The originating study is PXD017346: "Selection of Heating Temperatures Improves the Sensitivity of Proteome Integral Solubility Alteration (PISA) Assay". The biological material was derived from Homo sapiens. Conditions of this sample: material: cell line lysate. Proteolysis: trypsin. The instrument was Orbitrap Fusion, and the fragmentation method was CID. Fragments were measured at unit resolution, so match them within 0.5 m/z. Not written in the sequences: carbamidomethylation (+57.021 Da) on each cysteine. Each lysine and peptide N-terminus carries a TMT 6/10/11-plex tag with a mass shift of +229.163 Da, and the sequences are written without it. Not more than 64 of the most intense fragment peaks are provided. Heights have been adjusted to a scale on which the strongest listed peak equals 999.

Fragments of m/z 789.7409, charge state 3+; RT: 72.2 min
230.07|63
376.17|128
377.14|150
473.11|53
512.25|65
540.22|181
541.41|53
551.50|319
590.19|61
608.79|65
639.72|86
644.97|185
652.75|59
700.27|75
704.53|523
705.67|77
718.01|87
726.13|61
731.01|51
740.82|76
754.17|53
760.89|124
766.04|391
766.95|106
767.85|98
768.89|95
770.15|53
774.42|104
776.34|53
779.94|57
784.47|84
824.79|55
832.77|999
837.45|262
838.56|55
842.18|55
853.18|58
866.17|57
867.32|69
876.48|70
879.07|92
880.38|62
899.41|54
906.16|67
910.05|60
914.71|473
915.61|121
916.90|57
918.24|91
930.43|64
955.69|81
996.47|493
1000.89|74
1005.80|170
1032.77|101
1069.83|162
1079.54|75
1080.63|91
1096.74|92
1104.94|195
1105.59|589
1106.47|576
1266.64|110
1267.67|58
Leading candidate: no reliable match